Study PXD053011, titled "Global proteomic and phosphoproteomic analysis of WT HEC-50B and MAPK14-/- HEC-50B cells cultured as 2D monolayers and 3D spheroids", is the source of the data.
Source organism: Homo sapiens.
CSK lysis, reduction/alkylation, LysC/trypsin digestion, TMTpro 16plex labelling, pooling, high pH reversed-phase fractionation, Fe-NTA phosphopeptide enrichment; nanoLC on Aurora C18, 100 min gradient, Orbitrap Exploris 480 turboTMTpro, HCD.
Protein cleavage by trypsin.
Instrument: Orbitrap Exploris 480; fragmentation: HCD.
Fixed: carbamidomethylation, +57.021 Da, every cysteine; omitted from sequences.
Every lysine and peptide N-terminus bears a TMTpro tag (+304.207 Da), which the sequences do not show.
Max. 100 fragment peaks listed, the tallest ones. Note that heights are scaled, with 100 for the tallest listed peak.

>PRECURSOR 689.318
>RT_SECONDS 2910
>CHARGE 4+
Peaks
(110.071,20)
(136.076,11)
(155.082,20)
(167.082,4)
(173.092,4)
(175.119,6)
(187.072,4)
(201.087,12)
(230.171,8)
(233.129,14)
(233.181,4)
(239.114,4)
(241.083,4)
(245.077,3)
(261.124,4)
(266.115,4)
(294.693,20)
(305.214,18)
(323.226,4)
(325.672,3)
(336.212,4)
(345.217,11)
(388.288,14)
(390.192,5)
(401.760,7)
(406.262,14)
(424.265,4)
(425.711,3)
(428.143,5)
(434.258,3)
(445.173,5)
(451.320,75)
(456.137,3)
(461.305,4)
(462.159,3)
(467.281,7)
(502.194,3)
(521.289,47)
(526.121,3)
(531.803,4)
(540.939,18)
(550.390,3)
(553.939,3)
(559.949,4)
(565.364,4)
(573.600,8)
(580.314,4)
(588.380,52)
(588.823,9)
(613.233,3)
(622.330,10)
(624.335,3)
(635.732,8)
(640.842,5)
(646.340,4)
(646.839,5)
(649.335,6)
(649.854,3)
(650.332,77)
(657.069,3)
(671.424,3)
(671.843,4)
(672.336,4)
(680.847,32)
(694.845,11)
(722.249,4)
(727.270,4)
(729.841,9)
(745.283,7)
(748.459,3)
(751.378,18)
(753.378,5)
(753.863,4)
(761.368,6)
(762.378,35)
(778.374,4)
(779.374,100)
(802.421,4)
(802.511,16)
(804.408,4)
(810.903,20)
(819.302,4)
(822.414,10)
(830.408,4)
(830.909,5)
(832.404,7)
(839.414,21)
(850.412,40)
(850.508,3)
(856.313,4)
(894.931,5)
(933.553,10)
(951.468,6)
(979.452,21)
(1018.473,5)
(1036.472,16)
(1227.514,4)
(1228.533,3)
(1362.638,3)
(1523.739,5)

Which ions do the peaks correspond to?
y1 = 451.32, y2 = 588.38, y2^2 = 294.69, y3^2 = 345.22, y4 = 802.51, y4^2 = 401.76, y5 = 933.55, y5^2 = 467.28, y6^2 = 531.80, y7^2 = 588.82, y8^2 = 646.34, y9^2 = 729.84, y11^3 = 573.60, b1 = 406.26, b2 = 521.29, b3 = 650.33, b4 = 779.37, b5 = 850.41, b6 = 979.45, b7 = 1036.47, y3-H2O^2 = 336.21, y7-NH3^2 = 580.31, y9-H3PO4^2 = 680.85, y10-H3PO4 = 1523.74, y10-H3PO4^2 = 762.38, y11-H3PO4^2 = 810.90, y12-H3PO4^2 = 839.41, b4-H2O = 761.37, b5-H2O = 832.40, b7-H2O = 1018.47, a4 = 751.38, a5 = 822.41, internal-GP = 155.08, internal-EA-CO = 173.09, internal-EG = 187.07, internal-EA = 201.09, internal-PY-CO = 233.13, internal-TH = 239.11, internal-DE = 245.08, internal-PY = 261.12, internal-S(+79.97)DNE = 526.12, imm(H) = 110.07, imm(Y) = 136.08, cleaved tag = 305.21, y8^2+i = 646.84

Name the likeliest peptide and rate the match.
TDEEAEGPYS(+79.97)DNEMLTHK (prob. 99%)